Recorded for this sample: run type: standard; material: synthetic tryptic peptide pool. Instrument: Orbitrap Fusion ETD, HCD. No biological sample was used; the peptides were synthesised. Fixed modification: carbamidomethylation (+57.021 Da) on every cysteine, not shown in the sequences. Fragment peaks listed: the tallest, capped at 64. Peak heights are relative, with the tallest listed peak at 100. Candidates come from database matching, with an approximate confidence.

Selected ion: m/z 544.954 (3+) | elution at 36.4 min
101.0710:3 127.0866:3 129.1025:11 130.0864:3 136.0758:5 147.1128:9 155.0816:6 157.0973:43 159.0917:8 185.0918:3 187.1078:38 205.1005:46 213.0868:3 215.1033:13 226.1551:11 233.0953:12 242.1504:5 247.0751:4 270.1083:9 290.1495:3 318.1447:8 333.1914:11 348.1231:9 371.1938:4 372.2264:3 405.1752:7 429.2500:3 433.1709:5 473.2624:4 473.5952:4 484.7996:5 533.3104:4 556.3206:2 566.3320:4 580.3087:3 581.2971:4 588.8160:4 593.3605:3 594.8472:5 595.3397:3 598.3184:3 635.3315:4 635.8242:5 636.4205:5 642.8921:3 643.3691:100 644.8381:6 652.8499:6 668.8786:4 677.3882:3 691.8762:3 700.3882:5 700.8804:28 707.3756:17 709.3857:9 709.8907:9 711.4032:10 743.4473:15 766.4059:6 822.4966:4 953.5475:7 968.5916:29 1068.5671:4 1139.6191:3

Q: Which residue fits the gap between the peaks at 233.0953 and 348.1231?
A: That is a gap of 115.0278, so it matches aspartate (D) (residue mass 115.0269).

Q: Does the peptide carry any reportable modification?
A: No, there is none to report.

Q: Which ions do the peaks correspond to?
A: 147.1128 [y1] | 333.1914 [y2] | 533.3104 [y4] | 743.4473 [y6] | 372.2264 [y6++] | 968.5916 [y8] | 484.7996 [y8++] | 566.3320 [y9++] | 594.8472 [y10++] | 643.3691 [y11++] | 429.2500 [y11+++] | 700.8804 [y12++] | 766.4059 [y13++] | 233.0953 [b2] | 348.1231 [b3] | 129.1025 [y1-H2O] | 130.0864 [y1-NH3] | 691.8762 [y12-H2O++] | 205.1005 [a2] | 127.0866 [internal-PG-CO] | 155.0816 [internal-PG] | 185.0918 [internal-DP-CO] | 213.0868 [internal-DP] | 226.1551 [internal-PK] | 247.0751 [internal-MD] | 270.1083 [internal-DPG] | 318.1447 [internal-PGY] | 433.1709 [internal-DPGY] | 136.0758 [imm Y] | 159.0917 [imm W] | 595.3397 [y10++ iso1]

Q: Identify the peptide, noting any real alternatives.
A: TMDPGYPKPITVWK
Conf.: almost certain
Close rivals: -